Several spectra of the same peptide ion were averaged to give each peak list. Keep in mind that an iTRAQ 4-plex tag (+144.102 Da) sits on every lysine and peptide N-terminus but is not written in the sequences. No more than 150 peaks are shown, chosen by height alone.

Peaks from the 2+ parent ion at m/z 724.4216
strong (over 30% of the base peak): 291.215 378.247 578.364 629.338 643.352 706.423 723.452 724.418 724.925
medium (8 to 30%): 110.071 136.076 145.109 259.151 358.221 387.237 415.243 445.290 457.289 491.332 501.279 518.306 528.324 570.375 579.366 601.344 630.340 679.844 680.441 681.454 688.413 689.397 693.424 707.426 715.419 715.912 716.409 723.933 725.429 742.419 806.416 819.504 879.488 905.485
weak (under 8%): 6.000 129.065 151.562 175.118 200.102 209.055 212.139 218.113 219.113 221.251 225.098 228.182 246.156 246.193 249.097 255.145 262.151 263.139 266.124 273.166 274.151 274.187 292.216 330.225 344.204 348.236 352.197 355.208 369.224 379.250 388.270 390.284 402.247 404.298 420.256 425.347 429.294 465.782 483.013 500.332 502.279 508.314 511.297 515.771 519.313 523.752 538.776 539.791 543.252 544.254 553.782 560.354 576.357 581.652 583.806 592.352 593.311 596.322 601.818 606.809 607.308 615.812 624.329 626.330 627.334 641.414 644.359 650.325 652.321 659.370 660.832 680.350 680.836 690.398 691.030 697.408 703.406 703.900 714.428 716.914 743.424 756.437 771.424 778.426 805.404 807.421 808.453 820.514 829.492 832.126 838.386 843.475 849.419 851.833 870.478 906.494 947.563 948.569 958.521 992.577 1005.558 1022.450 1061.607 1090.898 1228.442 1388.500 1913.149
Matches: {"ELNQIQSLSK": "near certain"}
Mods: only the fixed ones
Formula: C57[13C]6H110N16[15N]2O20
Calculated monoisotopic mass: 1446.8286 Da
Intensity explained: 52%
Order taken from the database: none
Fragment annotation: 724.418 (prec(2+)), 724.925 (prec(2+) M+1), 378.247 (y(2)), 629.338 (b(4)), 291.215 (y(1)), 706.423 (y(5)), 578.364 (y(4)), 145.109 (tag ion), 715.912 (prec-NH3(2+)), 501.279 (b(3)), 725.429 (prec(2+) M+2), 491.332 (y(3)), 716.409 (prec-NH3(2+) M+1), 742.419 (b(5)), 819.504 (y(6)), 689.397 (y(5)-NH3), 630.340 (b(4) M+1), 688.413 (y(5)-H2O), 707.426 (y(5) M+1), 579.366 (y(4) M+1), 601.344 (a(4)), 387.237 (b(2)), 715.419 (prec-H2O(2+)), 870.478 (b(6)), 690.398 (y(5)-NH3 M+1), 246.156 (a(1)), 274.151 (b(1)), 947.563 (y(7)), 379.250 (y(2) M+1), 820.514 (y(6) M+1), 716.914 (prec-NH3(2+) M+2), 743.424 (b(5) M+1), 369.224 (b(2)-H2O), 502.279 (b(3) M+1), 292.216 (y(1) M+1), 948.569 (y(7) M+1), 1061.607 (y(8)), 714.428 (a(5)), 560.354 (y(4)-H2O), 274.187 (y(1)-NH3)

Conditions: The biological source of the sample is Plasmodium falciparum. Fragmentation: HCD.